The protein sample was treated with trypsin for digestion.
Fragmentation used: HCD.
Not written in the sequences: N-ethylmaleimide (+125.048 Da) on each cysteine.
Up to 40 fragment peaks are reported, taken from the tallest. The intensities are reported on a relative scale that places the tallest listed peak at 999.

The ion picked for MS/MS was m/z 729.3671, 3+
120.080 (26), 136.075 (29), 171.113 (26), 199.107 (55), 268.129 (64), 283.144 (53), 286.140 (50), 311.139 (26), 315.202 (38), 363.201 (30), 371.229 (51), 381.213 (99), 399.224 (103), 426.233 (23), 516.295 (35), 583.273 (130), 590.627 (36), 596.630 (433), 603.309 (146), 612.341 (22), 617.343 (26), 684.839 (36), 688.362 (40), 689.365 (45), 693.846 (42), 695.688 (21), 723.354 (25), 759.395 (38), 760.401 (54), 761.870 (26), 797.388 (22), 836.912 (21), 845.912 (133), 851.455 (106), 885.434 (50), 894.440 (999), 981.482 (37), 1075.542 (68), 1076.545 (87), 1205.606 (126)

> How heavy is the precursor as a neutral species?
M = (m/z − 1.00728) × 3 = 2185.079 Da.

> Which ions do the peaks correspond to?
516.295 y4+; 617.343 y5+; 851.455 y7+; 426.233 y7++; 1205.606 y10+; 603.309 y10++; 761.870 y13++; 797.388 y14++; 845.912 y15++; 894.440 y16++; 695.688 y19+++; 199.107 b2+; 286.140 b3+; 399.224 b4+; 981.482 b10+; 836.912 y15-H2O++; 885.434 y16-H2O++; 268.129 b3-H2O+; 381.213 b4-H2O+; 171.113 a2+; 371.229 a4+; 583.273 int PPATTD

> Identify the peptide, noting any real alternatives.
TPSLPPATTDPEQPHTPLMR [confident]